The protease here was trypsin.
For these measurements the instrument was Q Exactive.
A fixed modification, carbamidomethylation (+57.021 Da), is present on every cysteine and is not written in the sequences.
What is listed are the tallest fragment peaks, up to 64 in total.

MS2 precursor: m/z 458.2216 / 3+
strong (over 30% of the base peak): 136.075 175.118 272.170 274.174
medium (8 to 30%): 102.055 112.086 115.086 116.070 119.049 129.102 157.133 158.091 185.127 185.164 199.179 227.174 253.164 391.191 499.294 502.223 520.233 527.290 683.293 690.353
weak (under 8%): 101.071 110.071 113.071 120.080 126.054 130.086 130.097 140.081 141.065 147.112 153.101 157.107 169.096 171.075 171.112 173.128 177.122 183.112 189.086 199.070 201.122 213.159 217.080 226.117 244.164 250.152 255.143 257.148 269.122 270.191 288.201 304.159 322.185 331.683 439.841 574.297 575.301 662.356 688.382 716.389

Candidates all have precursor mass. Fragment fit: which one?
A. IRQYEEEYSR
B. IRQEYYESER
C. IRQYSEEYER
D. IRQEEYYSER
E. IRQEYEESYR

Answer: B

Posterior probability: 0.99
Annotation: 101.071 imm(Q), 102.055 imm(E), 112.086 imm(R-NH3), 136.075 imm(Y), 157.107 y1-H2O, 158.091 y1-NH3, 175.118 y1, 189.086 internal-ES-CO, 199.070 internal-ES-H2O, 217.080 internal-ES, 253.164 b2-NH3, 255.143 b4-H2O++, 270.191 b2, 304.159 y2, 391.191 y3, 499.294 a4, 502.223 y4-H2O, 520.233 y4, 527.290 b4, 662.356 a5, 683.293 y5, 690.353 b5